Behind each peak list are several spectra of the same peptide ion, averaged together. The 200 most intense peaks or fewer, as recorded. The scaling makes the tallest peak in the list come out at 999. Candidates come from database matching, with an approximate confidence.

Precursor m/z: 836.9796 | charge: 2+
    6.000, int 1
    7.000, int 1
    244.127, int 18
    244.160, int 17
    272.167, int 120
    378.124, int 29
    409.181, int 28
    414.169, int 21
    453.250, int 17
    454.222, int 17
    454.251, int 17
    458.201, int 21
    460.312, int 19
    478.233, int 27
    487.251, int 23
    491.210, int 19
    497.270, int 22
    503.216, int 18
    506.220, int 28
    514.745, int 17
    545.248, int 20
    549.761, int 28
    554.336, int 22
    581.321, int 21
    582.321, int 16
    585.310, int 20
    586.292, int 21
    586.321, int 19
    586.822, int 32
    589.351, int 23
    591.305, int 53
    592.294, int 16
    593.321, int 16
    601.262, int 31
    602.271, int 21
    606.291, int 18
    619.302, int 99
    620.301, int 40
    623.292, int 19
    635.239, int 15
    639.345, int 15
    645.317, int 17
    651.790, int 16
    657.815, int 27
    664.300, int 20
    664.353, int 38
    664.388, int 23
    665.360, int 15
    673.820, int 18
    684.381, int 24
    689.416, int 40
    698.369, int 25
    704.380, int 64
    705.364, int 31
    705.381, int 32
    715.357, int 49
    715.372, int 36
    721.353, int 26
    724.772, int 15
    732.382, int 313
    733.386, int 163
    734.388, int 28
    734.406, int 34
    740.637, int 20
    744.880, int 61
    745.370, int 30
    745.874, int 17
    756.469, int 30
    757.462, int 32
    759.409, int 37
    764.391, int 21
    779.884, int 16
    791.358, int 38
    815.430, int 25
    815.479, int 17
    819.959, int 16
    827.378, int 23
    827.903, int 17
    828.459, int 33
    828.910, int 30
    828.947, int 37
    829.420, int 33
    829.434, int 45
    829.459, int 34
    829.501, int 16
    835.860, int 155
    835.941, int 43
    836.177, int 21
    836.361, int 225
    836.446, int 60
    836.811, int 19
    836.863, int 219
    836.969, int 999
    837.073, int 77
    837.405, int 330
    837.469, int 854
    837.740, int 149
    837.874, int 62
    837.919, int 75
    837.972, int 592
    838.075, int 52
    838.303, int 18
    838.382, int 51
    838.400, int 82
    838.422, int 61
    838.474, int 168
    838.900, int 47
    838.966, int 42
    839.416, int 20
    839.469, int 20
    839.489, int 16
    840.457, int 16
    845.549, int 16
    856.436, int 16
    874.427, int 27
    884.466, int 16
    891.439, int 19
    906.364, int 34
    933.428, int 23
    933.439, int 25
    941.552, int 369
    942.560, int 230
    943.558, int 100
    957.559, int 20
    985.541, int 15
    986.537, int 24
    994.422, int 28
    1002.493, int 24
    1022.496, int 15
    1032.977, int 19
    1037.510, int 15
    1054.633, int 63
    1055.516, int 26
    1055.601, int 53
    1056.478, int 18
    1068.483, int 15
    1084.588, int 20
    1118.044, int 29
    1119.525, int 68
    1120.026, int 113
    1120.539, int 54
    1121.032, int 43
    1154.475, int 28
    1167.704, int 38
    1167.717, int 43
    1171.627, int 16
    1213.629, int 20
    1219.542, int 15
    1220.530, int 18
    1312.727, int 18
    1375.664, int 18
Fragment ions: y4 460.312, y5 589.351, y9 941.552, y10 1054.633, y11 1167.717, b2 244.127, b4 506.220, b5 619.302, b6 732.382, b7 829.434, b10 1084.588, b11 1213.629, b6-NH3 715.357, b13-H2O 2+ 698.369, a5 591.305, a6 704.380, prec-NH3 2+ 828.459, prec 2+ 836.969, internal DDF 378.124, internal DDFL 491.210, internal PGVVEV 581.321, internal PGVVEV iso1 582.321, b5 iso1 620.301, a6 iso1 705.381, b6 iso1 733.386, b6 iso2 734.388, prec-NH3 2+ iso1 828.947, prec-NH3 2+ iso2 829.459, prec 2+ iso1 837.469, y9 iso1 942.560, y9 iso2 943.558
Possible identities:
1. KDDFLLPGVVEVTIK (firm)
Modifications: none; Formula: C78H129N17O23; Explained intensity: 43%; Backbone bonds with an ion: 7 of 14

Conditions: Sample origin: Zea mays. Ion dissociation was performed by CID.